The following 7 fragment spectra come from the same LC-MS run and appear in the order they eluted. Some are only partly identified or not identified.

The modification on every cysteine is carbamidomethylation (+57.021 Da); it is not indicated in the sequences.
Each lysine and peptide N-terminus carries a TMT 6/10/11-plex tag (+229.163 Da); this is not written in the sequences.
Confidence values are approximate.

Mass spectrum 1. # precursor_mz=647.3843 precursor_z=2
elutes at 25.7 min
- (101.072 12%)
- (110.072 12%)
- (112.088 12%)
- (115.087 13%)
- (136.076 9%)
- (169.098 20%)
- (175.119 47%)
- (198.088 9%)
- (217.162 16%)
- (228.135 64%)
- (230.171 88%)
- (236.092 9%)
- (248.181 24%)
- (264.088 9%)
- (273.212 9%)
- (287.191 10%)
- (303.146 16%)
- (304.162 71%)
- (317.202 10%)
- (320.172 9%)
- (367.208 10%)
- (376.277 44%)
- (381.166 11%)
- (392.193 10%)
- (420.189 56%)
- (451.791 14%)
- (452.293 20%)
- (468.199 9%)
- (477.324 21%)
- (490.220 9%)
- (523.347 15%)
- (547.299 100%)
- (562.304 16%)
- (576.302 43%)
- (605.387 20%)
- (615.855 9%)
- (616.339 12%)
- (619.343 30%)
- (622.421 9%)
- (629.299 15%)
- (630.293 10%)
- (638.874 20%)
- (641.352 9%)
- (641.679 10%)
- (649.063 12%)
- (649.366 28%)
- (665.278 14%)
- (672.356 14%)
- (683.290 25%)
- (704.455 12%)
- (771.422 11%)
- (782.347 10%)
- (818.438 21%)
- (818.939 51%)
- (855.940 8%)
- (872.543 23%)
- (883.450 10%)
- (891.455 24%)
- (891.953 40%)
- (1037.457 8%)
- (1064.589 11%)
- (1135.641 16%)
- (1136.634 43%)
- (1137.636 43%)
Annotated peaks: 376.28 [y1 +K]; 523.35 [y2 +F]; 622.42 [y3 +V]; 287.19 [b1 +G]; 672.36 [b4 +QQQ(+0.98)]; 771.42 [b5 +V]; 605.39 [y3-17]; 638.87 [precursor-17^2]; 101.07 [imm(Q)]; 230.17 [intact tag]
Candidates:
1) GQQQ(+0.98)VFK | 25%
2) GQQ(+0.98)QVFK | 15%
3) GQ(+0.98)QQVFK | 10%

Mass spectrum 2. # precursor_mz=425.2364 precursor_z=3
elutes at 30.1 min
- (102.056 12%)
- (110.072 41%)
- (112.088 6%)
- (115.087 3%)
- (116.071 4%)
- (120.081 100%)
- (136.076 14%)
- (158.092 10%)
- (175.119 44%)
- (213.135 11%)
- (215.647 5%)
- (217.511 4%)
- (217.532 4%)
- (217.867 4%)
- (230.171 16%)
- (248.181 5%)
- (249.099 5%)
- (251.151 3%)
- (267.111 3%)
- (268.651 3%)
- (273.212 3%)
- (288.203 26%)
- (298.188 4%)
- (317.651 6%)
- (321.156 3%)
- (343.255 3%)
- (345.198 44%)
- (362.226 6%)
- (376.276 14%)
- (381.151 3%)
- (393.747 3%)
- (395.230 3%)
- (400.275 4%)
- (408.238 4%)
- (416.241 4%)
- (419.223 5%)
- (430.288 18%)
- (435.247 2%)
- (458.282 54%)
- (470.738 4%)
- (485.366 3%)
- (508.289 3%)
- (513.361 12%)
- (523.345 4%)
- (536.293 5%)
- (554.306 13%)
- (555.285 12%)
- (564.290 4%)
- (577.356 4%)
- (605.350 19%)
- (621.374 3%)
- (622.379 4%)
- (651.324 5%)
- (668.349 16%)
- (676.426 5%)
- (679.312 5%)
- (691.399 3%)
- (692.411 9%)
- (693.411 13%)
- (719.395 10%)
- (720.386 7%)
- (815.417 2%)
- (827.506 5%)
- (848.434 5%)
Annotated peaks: 175.12 [y1 +R]; 288.20 [y2 +L]; 213.14 [y3^2 +H]; 554.31 [y4 +E]; 668.35 [y5 +N]; 815.42 [y6 +F]; 345.20 [b1 +D]; 458.28 [b2 +I]; 605.35 [b3 +F]; 719.40 [b4 +N]; 848.43 [b5 +E]; 158.09 [y1-17]; 408.24 [y3-17]; 536.29 [y4-18]; 268.65 [y4-18^2]; 651.32 [y5-17]; 430.29 [a2]; 577.36 [a3]; 691.40 [a4]; 419.22 [precursor-17^3]; 249.10 [internal EH-18]; 251.15 [internal HL]; 267.11 [internal EH]; 381.15 [internal NEH]; 102.06 [imm(E)]; 110.07 [imm(H)]; 112.09 [imm(R-17)]; 120.08 [imm(F)]; 230.17 [intact tag]
Candidates:
1) DIFNEHLR at M+1 | 99%
Modified residues: only the fixed ones | Explained intensity: 72% | Species: Rattus norvegicus

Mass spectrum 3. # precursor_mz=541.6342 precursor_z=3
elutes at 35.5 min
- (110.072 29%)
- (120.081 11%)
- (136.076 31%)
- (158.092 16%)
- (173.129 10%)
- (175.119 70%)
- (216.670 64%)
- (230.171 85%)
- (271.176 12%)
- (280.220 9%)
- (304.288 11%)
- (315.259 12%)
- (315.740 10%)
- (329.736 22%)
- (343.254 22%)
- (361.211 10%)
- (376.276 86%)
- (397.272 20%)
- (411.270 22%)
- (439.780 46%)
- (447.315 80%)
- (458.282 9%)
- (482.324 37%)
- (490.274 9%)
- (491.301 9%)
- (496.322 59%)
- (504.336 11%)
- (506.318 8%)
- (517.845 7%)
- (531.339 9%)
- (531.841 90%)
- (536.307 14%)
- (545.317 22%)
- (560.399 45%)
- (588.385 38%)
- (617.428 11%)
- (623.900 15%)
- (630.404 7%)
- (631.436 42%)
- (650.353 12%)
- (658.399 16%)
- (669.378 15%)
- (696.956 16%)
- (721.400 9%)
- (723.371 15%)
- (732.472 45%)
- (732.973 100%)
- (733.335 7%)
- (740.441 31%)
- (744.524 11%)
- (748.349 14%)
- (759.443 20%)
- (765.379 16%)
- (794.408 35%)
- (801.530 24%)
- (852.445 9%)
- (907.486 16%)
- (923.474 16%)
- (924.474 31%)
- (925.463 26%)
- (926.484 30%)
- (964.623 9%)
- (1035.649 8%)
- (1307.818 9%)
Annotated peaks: 376.28 [y1 +K]; 536.31 [y2 +C]; 650.35 [y3 +N]; 765.38 [y4 +D]; 343.25 [b1 +I]; 458.28 [b2 +N(+0.98)]; 545.32 [b3 +S]; 658.40 [b4 +I]; 759.44 [b5 +T]; 748.35 [y4-17]; 315.26 [a1]; 630.40 [a4]; 230.17 [intact tag]
Candidates:
1) IN(+0.98)SITVDNCK | 90%
Modified residues: deamidation on N2 | Precursor mass error: +3.5 ppm | Explained intensity: 20% | Species: Rattus norvegicus

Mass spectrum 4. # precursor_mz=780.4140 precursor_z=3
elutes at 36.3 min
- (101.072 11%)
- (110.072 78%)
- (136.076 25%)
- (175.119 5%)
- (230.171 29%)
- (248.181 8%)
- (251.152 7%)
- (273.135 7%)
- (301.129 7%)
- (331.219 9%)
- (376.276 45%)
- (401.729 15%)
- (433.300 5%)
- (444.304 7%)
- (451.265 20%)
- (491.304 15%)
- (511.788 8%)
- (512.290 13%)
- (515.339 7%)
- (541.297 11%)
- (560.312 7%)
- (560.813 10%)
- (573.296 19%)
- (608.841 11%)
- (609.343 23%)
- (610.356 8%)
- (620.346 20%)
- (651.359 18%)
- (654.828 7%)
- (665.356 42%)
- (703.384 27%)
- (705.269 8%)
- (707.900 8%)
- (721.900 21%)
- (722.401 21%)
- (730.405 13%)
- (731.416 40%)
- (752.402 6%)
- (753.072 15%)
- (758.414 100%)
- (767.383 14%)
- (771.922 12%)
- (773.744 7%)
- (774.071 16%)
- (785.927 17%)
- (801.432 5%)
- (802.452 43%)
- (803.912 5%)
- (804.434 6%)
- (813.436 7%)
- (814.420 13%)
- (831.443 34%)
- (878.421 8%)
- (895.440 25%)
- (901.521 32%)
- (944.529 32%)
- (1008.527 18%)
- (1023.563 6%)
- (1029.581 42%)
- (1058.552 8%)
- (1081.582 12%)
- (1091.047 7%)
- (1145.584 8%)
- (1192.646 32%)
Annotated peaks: 376.28 [y1 +K]; 491.30 [y2 +D]; 620.35 [y3 +E]; 767.38 [y4 +M(+15.99)]; 895.44 [y5 +Q]; 1008.53 [y6 +L]; 1145.58 [y7 +H]; 573.30 [y7^2]; 654.83 [y8^2 +Y]; 803.91 [y11^2 +AVQ]; 331.22 [b1 +T]; 444.30 [b2 +L]; 515.34 [b3 +A]; 731.42 [b5 +TD]; 802.45 [b6 +A]; 901.52 [b7 +V]; 1029.58 [b8 +Q]; 1192.65 [b9 +Y]; 665.36 [b10^2 +H]; 721.90 [b11^2 +L]; 785.93 [b12^2 +Q]; 703.38 [y4-64]; 831.44 [y5-64]; 878.42 [y5-17]; 944.53 [y6-64]; 1081.58 [y7-64]; 541.30 [y7-64^2]; 758.41 [precursor-64^3]; 773.74 [precursor-18^3]; 774.07 [precursor-17^3]; 251.15 [internal HL]; 273.14 [internal YH-28]; 301.13 [internal YH]; 101.07 [imm(Q)]; 110.07 [imm(H)]; 136.08 [imm(Y)]; 230.17 [intact tag]; 722.40 [b11^2+i]
Candidates:
1) TLATDAVQYHLQM(+15.99)EDK at M+2 | 99%
Modified residues: oxidation on M13 | Explained intensity: 77% | Species: Rattus norvegicus

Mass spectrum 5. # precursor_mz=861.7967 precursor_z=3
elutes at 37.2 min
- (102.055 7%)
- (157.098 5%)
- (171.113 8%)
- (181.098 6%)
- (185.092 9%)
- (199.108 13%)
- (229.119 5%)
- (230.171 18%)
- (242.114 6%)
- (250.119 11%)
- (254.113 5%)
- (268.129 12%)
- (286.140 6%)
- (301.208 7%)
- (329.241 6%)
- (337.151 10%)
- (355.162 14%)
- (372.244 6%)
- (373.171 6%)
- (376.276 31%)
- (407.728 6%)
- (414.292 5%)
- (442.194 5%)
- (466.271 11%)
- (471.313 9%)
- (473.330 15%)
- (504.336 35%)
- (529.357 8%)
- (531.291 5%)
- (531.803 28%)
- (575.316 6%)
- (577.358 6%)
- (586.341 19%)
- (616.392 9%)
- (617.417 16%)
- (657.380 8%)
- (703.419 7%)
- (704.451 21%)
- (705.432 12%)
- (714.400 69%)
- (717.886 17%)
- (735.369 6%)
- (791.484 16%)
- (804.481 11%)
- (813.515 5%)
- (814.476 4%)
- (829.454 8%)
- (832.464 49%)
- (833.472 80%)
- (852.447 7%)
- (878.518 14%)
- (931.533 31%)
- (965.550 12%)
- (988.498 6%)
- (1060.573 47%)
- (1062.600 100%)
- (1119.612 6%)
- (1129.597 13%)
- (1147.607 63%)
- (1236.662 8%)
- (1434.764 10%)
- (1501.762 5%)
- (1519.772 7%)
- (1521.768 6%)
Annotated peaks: 376.28 [y1 +K]; 504.34 [y2 +Q]; 617.42 [y3 +L]; 704.45 [y4 +S]; 791.48 [y5 +S]; 878.52 [y6 +S]; 965.55 [y7 +S]; 1062.60 [y8 +P]; 531.80 [y8^2]; 575.32 [y9^2 +S]; 1236.66 [y10 +S]; 1434.76 [y12 +PT]; 717.89 [y12^2]; 329.24 [b1 +V]; 529.36 [b3 +SI]; 616.39 [b4 +S]; 703.42 [b5 +S]; 832.46 [b6 +E]; 931.53 [b7 +V]; 1060.57 [b8 +E]; 1147.61 [b9 +S]; 1519.77 [b13]; 1129.60 [b9-18]; 1501.76 [b13-18]; 1119.61 [a9]; 157.10 [internal SP-28]; 171.11 [internal PT-28]; 181.10 [internal PT-18]; 185.09 [internal SP]; 199.11 [internal PT]; 229.12 [internal EV]; 268.13 [internal SPT-18]; 286.14 [internal SPT]; 373.17 [internal SPTS]; 102.06 [imm(E)]; 230.17 [intact tag]; 833.47 [b6+i]
Candidates:
1) VSISSEVESPTSSPSSSSLQK at M+2 | 99%
Modified residues: only the fixed ones | Explained intensity: 72% | Species: Rattus norvegicus

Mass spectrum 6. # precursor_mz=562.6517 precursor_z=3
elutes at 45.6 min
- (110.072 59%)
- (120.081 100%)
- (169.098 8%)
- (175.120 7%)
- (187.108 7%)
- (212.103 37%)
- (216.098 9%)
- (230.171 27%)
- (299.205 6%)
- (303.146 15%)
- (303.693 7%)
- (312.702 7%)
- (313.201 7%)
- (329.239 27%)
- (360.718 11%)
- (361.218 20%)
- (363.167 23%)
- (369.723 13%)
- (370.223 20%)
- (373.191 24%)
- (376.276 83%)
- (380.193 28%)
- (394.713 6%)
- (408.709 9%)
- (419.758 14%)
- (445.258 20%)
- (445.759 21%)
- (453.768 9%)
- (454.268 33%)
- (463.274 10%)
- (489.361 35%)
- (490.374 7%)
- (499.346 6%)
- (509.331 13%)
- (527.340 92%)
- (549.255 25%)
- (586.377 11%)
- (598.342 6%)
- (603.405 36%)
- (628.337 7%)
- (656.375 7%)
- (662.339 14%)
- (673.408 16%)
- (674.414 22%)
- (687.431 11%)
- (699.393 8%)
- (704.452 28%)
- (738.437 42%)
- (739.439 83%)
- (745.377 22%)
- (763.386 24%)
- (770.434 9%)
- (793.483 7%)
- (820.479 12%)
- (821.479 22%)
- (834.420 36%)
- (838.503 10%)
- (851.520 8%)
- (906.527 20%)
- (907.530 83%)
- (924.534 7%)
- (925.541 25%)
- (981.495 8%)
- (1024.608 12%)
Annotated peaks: 376.28 [y1 +K]; 489.36 [y2 +L]; 603.41 [y3 +N]; 704.45 [y4 +T]; 851.52 [y5 +F]; 549.26 [b3 +DM(+15.99)G]; 662.34 [b4 +L]; 763.39 [b5 +T]; 834.42 [b6 +A]; 981.50 [b7 +F]; 586.38 [y3-17]; 687.43 [y4-17]; 598.34 [b4-64]; 699.39 [b5-64]; 745.38 [b5-18]; 363.17 [internal FTN]; 120.08 [imm(F)]; 230.17 [intact tag]
Candidates:
1) DM(+15.99)GLTAFTNLK at M+1 | 99%
Modified residues: oxidation on M2 | Explained intensity: 35%

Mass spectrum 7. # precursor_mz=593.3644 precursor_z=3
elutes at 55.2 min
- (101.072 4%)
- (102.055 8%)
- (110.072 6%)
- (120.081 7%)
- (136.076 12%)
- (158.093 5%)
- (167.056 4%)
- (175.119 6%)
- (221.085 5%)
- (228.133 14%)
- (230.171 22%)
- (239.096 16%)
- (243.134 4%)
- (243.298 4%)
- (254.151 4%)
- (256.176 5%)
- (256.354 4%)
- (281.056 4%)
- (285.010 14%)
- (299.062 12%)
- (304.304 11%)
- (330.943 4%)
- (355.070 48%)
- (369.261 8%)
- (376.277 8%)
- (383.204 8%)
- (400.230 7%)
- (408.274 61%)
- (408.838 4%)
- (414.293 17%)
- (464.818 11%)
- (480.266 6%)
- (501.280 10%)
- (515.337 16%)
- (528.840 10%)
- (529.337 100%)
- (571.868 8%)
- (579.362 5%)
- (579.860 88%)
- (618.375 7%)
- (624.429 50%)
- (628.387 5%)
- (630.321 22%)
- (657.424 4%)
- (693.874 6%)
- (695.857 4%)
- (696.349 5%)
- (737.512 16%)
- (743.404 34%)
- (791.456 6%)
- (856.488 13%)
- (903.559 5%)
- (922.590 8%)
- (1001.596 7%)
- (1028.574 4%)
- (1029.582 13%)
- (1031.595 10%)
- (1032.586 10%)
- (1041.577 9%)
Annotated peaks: 175.12 [y1 +R]; 400.23 [y3 +PQ]; 501.28 [y4 +T]; 630.32 [y5 +E]; 743.40 [y6 +L]; 856.49 [y7 +L]; 1041.58 [y9 +NA]; 414.29 [b2 +AL]; 624.43 [b4 +PI]; 737.51 [b5 +L]; 922.59 [b7 +NA]; 158.09 [y1-17]; 383.20 [y3-17]; 101.07 [imm(Q)]; 102.06 [imm(E)]; 230.17 [intact tag]
Candidates:
1) ALPILNALLETPQR | 99%
Modified residues: only the fixed ones | Precursor mass error: +2.8 ppm | Explained intensity: 29% | Species: Rattus norvegicus

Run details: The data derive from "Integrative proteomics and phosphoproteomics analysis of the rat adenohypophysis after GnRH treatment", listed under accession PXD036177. Species: Rattus norvegicus. Sample details: material: adenohypophysis; multiplexed conditions: negative control and GnRH (gonadorelin) treated. Proteins were digested with trypsin. Acquisition details: instrument Q Exactive HF, fragmentation HCD.